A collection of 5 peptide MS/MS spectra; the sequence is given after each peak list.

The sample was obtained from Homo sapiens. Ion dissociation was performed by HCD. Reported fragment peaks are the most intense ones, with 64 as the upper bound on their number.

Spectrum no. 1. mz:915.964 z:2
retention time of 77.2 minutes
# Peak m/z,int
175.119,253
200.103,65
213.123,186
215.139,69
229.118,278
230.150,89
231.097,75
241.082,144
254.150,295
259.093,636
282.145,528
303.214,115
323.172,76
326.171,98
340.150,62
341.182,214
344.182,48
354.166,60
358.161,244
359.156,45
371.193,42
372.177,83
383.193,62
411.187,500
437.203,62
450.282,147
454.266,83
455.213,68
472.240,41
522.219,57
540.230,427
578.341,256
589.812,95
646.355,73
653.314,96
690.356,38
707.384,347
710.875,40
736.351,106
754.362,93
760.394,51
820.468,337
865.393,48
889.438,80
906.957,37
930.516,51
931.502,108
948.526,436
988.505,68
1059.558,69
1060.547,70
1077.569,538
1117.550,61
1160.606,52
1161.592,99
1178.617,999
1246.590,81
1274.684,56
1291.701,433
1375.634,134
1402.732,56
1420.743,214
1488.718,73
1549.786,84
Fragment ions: 175.119 y1; 215.139 int LT; 229.118 int VE; 231.097 int TE; 241.082 int EE-H2O; 254.150 a3; 259.093 int EE; 282.145 b3; 303.214 y2; 326.171 int ELT-H2O; 340.150 int VEE-H2O; 344.182 int ELT; 354.166 int EEL-H2O; 358.161 int VEE; 359.156 int TEQ; 371.193 int EQL; 372.177 int EEL; 383.193 a4; 411.187 b4; 450.282 y3; 472.240 int LTEQ; 522.219 b5-H2O; 540.230 b5; 578.341 y4; 589.812 y9²⁺; 646.355 y10²⁺; 653.314 b6; 690.356 y5-NH3; 707.384 y5; 710.875 y11²⁺; 736.351 b7-H2O; 754.362 b7; 820.468 y6; 865.393 b8-H2O; 906.957 prec-H2O²⁺; 930.516 y7-H2O; 931.502 y7-NH3; 948.526 y7; 1059.558 y8-H2O; 1060.547 y8-NH3; 1077.569 y8; 1160.606 y9-H2O; 1161.592 y9-NH3; 1178.617 y9; 1274.684 y10-NH3; 1291.701 y10; 1402.732 y11-H2O; 1420.743 y11; 1549.786 y12
Sequence: [-17.0265]-QAVEELTEQLEQFKR
Confidence in the match: 99%
Alternative assignments: n/a
Mods: cyclisation to pyroglutamate on the N-terminus

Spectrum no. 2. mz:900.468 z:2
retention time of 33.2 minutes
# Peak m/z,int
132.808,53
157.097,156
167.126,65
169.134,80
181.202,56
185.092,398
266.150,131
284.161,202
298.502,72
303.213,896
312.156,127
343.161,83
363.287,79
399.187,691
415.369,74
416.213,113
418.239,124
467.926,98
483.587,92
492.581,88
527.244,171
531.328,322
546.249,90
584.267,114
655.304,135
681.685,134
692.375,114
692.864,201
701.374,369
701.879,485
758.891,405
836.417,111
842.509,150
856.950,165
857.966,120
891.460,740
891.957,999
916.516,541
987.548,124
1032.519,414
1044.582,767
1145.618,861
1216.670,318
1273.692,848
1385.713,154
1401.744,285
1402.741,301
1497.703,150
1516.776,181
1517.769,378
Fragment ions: 157.097 a2; 185.092 b2; 266.150 b3-H2O; 284.161 b3; 303.213 y2; 312.156 int PVD; 343.161 int VDQ; 399.187 b4; 418.239 y3; 527.244 b5; 531.328 y4; 584.267 b6; 655.304 b7; 692.375 y14-H2O²⁺; 692.864 y14-NH3²⁺; 701.374 y14²⁺; 701.879 y14²⁺ iso1; 758.891 y15²⁺; 856.950 y17²⁺; 891.460 prec-H2O²⁺; 891.957 prec-NH3²⁺; 916.516 y8; 987.548 y9; 1044.582 y10; 1145.618 y11; 1216.670 y12; 1273.692 y13; 1401.744 y14; 1402.741 y14 iso1; 1497.703 b16; 1516.776 y15
Sequence: SPVDQGATGASQGLLDRK
Confidence in the match: 99%
Alternative assignments: n/a
Mods: none

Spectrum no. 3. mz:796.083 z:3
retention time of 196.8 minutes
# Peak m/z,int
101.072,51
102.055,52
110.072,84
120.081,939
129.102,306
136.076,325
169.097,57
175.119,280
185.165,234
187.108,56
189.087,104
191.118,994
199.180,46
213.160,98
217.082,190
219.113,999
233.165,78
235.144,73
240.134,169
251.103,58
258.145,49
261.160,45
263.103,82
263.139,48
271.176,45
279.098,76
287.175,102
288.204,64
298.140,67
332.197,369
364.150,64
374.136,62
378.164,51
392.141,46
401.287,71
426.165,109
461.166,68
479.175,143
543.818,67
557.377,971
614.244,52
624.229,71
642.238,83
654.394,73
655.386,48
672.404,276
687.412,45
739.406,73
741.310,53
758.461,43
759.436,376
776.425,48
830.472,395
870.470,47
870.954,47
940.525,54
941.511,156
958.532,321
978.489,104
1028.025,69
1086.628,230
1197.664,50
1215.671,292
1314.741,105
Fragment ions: 101.072 imm Q; 102.055 imm E; 120.081 imm F; 136.076 imm Y; 169.097 int VS-H2O; 175.119 y1; 185.165 int IV-CO; 187.108 int VS; 189.087 int SE-CO; 191.118 a2; 213.160 int IV; 217.082 int SE; 219.113 b2; 233.165 int FI-CO; 235.144 int YV-CO; 240.134 int EK-H2O; 251.103 int DY-CO; 258.145 int EK; 261.160 int FI; 263.103 int FD; 263.139 int YV; 271.176 y2-NH3; 279.098 int DY; 288.204 y2; 332.197 b3; 364.150 int SEF; 378.164 int DYV; 401.287 y3; 426.165 int FDY; 479.175 int SEFD; 543.818 y10²⁺; 557.377 y5; 672.404 y6; 739.406 y13²⁺; 759.436 y7; 830.472 y8; 940.525 y9-H2O; 941.511 y9-NH3; 958.532 y9; 978.489 y17²⁺; 1028.025 y18²⁺; 1086.628 y10; 1197.664 y11-H2O; 1215.671 y11; 1314.741 y12
Sequence: AFIVSEFDYVEKQASN[+0.9840]GVLIR
Confidence in the match: 99%
Alternative assignments: n/a
Mods: deamidation on N16

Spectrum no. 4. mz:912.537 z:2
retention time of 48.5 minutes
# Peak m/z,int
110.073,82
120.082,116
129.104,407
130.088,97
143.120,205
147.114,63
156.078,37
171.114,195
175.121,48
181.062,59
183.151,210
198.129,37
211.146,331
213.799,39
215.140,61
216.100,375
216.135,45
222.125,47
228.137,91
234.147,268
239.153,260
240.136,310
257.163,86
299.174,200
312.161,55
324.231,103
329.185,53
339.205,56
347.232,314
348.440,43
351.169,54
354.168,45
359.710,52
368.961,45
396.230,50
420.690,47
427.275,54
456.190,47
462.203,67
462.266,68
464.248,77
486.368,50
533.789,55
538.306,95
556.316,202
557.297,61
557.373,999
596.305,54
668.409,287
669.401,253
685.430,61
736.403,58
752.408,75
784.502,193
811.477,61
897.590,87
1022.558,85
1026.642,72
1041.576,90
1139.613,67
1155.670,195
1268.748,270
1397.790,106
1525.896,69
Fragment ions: 129.104 y1-H2O; 130.088 y1-NH3; 143.120 a1; 147.114 y1; 171.114 b1; 183.151 int PI-CO; 211.146 int PI; 216.135 y2-H2O; 228.137 int VQ; 234.147 y2; 324.231 int PII; 339.205 int QPI; 347.232 y3; 557.373 y5; 668.409 y6-NH3; 685.430 y6; 784.502 y7; 897.590 y8; 1155.670 y10; 1268.748 y11; 1397.790 y12; 1525.896 y13
Sequence: [+42.0106]-KKKELEEIVQPIISK
Confidence in the match: 90%
Alternative assignments: n/a
Mods: acetylation on the N-terminus

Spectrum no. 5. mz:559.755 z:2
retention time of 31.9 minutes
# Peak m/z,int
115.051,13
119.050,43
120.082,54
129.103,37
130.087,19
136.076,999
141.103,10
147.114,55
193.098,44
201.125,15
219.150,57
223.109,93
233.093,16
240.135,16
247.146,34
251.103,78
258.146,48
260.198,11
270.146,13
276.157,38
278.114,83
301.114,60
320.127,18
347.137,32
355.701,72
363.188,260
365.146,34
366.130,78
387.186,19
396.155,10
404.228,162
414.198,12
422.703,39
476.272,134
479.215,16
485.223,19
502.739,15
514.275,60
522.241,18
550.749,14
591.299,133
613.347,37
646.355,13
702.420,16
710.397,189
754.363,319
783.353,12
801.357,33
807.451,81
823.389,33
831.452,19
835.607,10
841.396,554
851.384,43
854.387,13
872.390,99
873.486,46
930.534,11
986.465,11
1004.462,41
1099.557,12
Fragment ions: 115.051 b2; 129.103 y1-H2O; 130.087 y1-NH3; 136.076 imm Y; 147.114 y1; 201.125 int IS; 223.109 int YS-CO; 233.093 int YS-H2O; 251.103 int YS; 258.146 y2-H2O; 276.157 y2; 278.114 b3; 347.137 b4-H2O; 363.188 y3; 365.146 b4; 366.130 int SYD; 476.272 y4; 479.215 int SYDI; 502.739 y8²⁺; 522.241 y9-H2O²⁺; 550.749 prec-H2O²⁺; 591.299 y5; 754.363 y6; 823.389 y7-H2O; 841.396 y7; 1004.462 y8
Sequence: GGYSYDISEK
Confidence in the match: 99%
Alternative assignments: n/a
Mods: none